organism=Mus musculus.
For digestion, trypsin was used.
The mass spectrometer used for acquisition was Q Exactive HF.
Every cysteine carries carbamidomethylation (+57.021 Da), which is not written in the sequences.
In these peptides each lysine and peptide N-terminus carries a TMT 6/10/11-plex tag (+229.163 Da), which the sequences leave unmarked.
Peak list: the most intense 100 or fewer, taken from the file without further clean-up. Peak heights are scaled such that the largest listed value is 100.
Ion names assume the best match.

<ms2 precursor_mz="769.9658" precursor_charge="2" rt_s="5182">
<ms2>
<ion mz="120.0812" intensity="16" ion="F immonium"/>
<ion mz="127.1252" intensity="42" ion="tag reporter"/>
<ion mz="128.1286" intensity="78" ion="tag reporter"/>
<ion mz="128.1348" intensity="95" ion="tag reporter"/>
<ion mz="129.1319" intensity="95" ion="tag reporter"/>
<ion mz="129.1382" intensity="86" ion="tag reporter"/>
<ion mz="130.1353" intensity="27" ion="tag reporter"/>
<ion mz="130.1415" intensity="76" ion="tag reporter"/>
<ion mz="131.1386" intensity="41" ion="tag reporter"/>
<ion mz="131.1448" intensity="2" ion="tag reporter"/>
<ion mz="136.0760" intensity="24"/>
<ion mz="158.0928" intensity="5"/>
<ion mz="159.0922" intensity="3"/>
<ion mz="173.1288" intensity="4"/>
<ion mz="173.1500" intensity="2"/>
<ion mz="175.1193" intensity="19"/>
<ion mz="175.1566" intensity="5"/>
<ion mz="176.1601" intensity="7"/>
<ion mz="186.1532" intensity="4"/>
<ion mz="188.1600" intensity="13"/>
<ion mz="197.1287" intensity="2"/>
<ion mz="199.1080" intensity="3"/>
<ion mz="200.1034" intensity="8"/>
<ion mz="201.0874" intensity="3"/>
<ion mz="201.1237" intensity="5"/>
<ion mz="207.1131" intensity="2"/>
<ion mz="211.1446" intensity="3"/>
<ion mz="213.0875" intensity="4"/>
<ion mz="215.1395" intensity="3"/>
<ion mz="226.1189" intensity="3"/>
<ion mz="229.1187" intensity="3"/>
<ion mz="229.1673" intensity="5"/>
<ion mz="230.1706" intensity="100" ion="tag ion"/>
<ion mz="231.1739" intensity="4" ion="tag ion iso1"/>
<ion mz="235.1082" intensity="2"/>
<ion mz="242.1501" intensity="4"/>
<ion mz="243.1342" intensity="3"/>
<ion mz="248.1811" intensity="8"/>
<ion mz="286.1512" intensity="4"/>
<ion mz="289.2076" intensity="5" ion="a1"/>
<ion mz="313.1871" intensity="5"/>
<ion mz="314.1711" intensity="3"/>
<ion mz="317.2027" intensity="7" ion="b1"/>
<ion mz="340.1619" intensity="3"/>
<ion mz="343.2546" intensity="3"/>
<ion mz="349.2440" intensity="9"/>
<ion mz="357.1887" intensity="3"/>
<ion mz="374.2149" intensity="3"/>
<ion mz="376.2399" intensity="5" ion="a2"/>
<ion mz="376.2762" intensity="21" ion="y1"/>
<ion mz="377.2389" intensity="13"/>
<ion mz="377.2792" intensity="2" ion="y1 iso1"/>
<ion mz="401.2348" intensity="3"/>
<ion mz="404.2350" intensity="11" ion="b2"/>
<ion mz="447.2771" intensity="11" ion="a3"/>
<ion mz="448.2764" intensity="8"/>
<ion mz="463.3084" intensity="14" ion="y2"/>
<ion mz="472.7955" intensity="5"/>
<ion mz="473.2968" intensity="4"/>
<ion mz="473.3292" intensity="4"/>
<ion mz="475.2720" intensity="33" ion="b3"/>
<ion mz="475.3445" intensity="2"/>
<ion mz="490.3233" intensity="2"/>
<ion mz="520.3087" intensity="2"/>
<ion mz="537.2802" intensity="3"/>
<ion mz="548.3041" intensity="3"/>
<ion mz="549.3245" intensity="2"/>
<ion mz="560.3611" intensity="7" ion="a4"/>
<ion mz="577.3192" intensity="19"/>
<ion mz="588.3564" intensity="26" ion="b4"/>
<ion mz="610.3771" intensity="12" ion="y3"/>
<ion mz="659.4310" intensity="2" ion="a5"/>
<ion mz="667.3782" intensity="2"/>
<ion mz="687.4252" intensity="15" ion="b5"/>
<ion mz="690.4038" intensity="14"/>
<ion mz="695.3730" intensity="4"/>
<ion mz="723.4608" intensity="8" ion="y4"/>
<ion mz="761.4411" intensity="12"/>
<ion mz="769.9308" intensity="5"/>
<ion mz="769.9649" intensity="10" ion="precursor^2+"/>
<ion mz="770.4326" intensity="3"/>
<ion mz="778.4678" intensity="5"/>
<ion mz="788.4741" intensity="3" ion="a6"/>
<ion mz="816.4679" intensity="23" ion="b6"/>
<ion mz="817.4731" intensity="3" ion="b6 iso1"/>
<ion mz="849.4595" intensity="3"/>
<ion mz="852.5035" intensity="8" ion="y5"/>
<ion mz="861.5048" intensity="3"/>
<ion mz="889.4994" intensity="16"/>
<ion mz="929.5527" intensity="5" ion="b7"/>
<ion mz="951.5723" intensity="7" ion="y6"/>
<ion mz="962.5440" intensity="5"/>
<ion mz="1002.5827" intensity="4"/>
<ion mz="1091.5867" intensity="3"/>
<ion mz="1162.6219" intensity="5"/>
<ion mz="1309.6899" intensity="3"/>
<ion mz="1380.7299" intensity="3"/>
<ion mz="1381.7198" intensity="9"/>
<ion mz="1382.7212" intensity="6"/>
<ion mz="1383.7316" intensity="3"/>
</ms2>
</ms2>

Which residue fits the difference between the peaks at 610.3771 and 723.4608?
Measured gap 113.0837 versus residue mass 113.0841: a match to leucine or isoleucine (L/I).

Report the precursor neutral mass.
It comes to 1537.917 Da, via (m/z − 1.00728) × 2.

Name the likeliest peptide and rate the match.
SSAIVEIFSK
How sure: firm